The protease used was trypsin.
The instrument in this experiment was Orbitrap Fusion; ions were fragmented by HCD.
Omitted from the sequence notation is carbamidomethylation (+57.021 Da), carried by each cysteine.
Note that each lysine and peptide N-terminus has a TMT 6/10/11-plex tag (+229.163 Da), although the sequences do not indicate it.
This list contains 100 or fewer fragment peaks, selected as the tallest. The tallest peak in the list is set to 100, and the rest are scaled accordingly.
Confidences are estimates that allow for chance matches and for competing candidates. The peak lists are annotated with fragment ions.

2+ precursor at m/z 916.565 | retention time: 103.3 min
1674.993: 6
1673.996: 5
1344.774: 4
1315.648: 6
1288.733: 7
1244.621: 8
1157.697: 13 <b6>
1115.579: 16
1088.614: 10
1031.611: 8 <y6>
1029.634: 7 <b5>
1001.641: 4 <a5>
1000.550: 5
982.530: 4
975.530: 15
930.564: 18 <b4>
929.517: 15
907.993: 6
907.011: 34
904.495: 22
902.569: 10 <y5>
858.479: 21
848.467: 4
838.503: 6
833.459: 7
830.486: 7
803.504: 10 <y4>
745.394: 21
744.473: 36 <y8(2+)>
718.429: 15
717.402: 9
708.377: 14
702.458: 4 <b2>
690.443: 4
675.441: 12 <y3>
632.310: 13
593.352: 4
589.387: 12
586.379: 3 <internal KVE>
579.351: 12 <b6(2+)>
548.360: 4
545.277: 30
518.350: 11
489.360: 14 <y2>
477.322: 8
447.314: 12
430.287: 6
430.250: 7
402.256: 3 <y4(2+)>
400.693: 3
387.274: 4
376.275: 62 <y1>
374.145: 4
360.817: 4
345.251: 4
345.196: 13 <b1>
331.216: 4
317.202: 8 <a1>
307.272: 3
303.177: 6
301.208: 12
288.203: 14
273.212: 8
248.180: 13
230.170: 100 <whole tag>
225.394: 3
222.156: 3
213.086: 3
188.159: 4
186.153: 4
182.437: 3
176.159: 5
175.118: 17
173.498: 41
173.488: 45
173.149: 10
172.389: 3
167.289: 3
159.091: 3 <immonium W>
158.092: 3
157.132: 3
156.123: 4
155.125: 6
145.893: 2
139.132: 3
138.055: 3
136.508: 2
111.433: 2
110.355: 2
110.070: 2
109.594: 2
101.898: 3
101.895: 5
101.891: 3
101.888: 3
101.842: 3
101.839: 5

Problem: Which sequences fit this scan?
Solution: DKVEVQWLK - 99%
Probably co-isolated: AEDSLLAADEAAAK, charge 2, m/z 917.00; its peaks: b2 430.250, y2 447.314, y3 518.350, b3 545.277, y4 589.387, b4 632.310, y5 718.429, b5 745.394, y6 833.459, b6 858.479, y7 904.495, b7 929.517, y8 975.530, b8 1000.550, y9 1088.614, b9 1115.579, b10 1244.621, y11 1288.733